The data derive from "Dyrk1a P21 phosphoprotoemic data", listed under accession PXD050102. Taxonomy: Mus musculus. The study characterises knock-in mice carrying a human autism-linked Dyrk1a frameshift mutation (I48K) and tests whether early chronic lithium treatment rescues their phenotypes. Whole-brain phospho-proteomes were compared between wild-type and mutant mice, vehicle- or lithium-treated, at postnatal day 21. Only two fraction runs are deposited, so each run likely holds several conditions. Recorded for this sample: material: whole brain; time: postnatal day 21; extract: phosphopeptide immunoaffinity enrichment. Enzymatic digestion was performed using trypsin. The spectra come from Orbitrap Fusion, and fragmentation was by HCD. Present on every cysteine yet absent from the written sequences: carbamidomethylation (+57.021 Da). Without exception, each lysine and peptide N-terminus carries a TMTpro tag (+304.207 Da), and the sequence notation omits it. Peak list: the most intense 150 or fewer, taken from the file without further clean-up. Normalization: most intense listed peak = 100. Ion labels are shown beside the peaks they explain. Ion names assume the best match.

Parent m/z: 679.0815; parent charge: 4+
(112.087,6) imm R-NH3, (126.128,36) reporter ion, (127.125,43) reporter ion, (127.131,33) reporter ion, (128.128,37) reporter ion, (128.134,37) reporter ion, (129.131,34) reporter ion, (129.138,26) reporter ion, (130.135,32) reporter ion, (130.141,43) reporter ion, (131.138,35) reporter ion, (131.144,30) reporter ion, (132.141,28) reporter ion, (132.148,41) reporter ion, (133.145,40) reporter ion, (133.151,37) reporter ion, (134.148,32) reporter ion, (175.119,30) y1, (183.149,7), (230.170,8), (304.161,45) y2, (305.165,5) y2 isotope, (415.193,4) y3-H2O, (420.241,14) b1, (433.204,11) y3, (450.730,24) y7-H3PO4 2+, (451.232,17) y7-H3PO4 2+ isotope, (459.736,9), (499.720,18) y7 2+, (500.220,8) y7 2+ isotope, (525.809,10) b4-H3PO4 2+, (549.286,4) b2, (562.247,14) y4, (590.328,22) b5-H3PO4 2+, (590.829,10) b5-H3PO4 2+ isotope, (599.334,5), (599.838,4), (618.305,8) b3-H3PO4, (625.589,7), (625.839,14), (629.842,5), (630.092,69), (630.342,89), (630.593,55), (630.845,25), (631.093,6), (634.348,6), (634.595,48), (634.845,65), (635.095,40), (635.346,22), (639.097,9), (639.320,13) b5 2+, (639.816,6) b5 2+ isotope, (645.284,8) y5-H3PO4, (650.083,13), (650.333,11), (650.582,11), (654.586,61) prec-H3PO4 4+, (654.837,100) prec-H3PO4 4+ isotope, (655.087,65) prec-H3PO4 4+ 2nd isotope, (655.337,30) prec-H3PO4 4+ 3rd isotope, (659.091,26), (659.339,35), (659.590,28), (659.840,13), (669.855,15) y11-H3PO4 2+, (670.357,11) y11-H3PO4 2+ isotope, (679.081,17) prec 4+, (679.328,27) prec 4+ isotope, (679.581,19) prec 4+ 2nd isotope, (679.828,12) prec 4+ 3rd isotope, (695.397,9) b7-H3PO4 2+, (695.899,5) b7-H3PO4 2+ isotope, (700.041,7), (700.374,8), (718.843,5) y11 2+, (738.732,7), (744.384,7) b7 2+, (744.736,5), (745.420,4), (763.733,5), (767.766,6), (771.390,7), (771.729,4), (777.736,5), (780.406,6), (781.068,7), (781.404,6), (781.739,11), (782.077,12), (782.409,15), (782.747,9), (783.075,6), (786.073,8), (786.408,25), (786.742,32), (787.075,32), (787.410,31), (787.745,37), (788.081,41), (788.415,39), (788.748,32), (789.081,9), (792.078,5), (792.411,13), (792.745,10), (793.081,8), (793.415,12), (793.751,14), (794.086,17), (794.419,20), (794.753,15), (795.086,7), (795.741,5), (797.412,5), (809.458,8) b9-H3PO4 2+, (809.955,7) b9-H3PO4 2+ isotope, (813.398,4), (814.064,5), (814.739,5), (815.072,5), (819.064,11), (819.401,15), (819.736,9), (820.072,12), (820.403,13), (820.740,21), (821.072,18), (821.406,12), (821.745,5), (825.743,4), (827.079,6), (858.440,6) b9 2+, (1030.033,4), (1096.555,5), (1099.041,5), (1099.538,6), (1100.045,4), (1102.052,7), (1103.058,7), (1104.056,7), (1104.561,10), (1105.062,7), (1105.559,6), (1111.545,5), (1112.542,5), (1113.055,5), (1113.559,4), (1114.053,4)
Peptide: DES(ph)KEPIVEVRT(ph)EEER, confident
Elemental formula: C96[13C]14H185N25[15N]4O45P2
Calculated monoisotopic mass: 2712.2906 Da
Intensity explained: 47%
Cleavages seen: 9 of 15
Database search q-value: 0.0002
From protein: Neural cell adhesion molecule 1 (Ncam1, P13595)
Protein positions: 772-787
Species: Mus musculus
Stretches of unproven order: S3-E5, P6-I7, V8-E9, V10-T12